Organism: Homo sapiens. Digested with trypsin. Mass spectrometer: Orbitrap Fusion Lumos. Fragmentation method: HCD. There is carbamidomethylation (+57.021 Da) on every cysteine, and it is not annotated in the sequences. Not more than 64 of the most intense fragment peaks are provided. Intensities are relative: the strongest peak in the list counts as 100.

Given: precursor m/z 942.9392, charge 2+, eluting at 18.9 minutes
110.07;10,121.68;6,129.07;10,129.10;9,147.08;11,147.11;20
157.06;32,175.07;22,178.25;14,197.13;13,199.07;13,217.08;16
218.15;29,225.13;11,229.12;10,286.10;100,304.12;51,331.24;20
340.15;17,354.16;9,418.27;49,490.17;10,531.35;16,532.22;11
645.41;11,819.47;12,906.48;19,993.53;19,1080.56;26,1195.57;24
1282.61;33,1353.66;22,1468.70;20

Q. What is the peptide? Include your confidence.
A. SSELDASDSSSSSNLSLAK [0.99]

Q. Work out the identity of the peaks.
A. y(1) = 147.11; y(2) = 218.15; y(3) = 331.24; y(4) = 418.27; y(5) = 531.35; y(6) = 645.41; y(8) = 819.47; y(9) = 906.48; y(10) = 993.53; y(11) = 1080.56; y(12) = 1195.57; y(13) = 1282.61; y(14) = 1353.66; y(15) = 1468.70; b(2) = 175.07; b(3) = 304.12; b(5) = 532.22; y(1)-H2O = 129.10; b(2)-H2O = 157.06; b(3)-H2O = 286.10; a(2) = 147.08; int SE-H2O = 199.07; int SE = 217.08; int LD = 229.12

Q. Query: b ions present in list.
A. b2, b3 and b5.

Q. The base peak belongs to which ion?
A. The peak at m/z 286.10 is the ion b(3)-H2O, which here means the first 3 residues (SSE), charge 1+ after loss of water.

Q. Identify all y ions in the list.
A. y1, y2, y3, y4, y5, y6, y8, y9, y10, y11, y12, y13, y14 and y15.

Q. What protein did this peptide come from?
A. MAP/microtubule affinity-regulating kinase 3 (MARK3, P27448), residues 368 to 386.